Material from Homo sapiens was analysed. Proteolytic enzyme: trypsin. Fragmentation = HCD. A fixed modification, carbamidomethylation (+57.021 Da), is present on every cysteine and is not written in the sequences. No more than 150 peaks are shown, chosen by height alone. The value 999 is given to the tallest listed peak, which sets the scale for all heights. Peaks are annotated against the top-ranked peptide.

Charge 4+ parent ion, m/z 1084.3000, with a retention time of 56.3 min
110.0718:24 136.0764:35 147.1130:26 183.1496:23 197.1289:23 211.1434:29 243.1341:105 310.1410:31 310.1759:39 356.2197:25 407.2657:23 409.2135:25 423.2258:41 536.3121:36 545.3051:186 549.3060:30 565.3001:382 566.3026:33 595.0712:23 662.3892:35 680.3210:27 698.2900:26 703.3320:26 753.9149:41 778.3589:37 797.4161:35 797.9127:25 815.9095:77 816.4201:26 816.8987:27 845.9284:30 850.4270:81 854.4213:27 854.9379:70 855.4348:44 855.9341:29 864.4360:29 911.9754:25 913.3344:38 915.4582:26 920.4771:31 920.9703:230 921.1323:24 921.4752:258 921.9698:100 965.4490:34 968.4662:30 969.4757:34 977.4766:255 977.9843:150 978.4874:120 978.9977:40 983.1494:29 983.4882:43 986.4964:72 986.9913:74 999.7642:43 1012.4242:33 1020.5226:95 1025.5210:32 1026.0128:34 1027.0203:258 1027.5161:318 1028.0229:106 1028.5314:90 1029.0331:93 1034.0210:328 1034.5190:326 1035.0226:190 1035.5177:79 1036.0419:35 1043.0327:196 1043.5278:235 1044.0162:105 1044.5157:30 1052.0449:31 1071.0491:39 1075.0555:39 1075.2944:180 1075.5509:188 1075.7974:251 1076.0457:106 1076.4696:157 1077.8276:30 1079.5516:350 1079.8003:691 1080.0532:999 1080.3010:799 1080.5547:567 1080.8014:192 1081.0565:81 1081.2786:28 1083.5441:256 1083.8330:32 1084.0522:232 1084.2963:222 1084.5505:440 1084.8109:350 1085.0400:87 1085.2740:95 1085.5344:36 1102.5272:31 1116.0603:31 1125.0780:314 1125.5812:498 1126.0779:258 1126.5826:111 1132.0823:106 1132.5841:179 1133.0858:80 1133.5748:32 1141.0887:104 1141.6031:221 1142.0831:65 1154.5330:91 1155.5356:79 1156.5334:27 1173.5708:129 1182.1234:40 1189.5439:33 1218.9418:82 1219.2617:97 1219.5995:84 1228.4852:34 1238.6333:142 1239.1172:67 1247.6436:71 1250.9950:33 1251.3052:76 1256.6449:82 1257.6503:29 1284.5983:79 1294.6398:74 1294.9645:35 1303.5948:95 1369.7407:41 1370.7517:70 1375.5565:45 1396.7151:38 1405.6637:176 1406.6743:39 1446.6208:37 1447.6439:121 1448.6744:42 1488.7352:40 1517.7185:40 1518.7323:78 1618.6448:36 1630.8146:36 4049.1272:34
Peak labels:
- y1, 147.11
- y2, 310.18
- y5, 565.30
- y6, 680.32
- y8, 850.43
- y9, 965.45
- y10, 1102.53
- y11, 1189.54
- y12, 1303.59
- y14, 1517.72
- y15, 1630.81
- y15^2, 815.91
- y17^2, 920.97
- y19^2, 1027.02
- y21^2, 1125.08
- y23^2, 1238.63
- y28^3, 1020.52
- b17^2, 986.50
- b18^2, 1043.03
- b20^2, 1141.09
- y17-H2O^2, 911.98
- y18-H2O^2, 969.48
- y21-H2O^2, 1116.06
- b5-H2O, 549.31
- b6-H2O, 662.39
- b8-NH3, 915.46
- b11-H2O, 1256.64
- b12-H2O, 1369.74
- b12-NH3, 1370.75
- b13-H2O^2, 753.91
- b14-H2O^2, 797.42
- b15-H2O^2, 854.94
- b17-H2O^2, 977.48
- b18-H2O^2, 1034.02
- b20-H2O^2, 1132.08
- b20-NH3^2, 1132.58
- precursor-H2O^4, 1079.55
- precursor-NH3^4, 1079.80
- precursor^4, 1084.05
- PI-CO internal, 183.15
- PV internal, 197.13
- PI internal, 211.14
- PDP internal, 310.14
- LPVP internal, 407.27
- PDPI internal, 423.23
- PDPIL internal, 536.31
- immonium H, 110.07
- immonium Y, 136.08
- y5 M+1, 566.30
- b14-H2O^2 M+1, 797.91
- b15-H2O^2 M+1, 855.43
- b15-H2O^2 M+2, 855.93
- y17^2 M+1, 921.48
- y17^2 M+2, 921.97
- b17-H2O^2 M+1, 977.98
- b17-H2O^2 M+2, 978.49
- b17-H2O^2 M+3, 979.00
- b17^2 M+1, 986.99
- y19^2 M+1, 1027.52
- y19^2 M+2, 1028.02
- y19^2 M+3, 1028.53
- b18-H2O^2 M+1, 1034.52
- b18-H2O^2 M+2, 1035.02
- b18-H2O^2 M+3, 1035.52
- b18^2 M+1, 1043.53
- precursor-NH3^4 M+1, 1080.05
- precursor-NH3^4 M+2, 1080.30
- precursor-NH3^4 M+3, 1080.55
- precursor^4 M+1, 1084.30
- precursor^4 M+2, 1084.55
- precursor^4 M+3, 1084.81
- y21^2 M+1, 1125.58
- y21^2 M+2, 1126.08
- y21^2 M+3, 1126.58
- b20-NH3^2 M+1, 1133.09
- b11-H2O M+1, 1257.65
- y14 M+1, 1518.73
Proposed peptide: EPILNIHDLTQIHSDMNLPVPDPILLTNSHDGLDGPTYK isolated at M+1
ID confidence: 90%
Close rivals: nothing close
Modified residues: none | Chemical formula: C192H302N50O62S | Calculated mass: 4332.1736 Da | Intensity explained: 70% | Bond coverage: 17 of 38 | Protein's organism: Homo sapiens | Observed mass: 4333.171 Da (M+1 peak)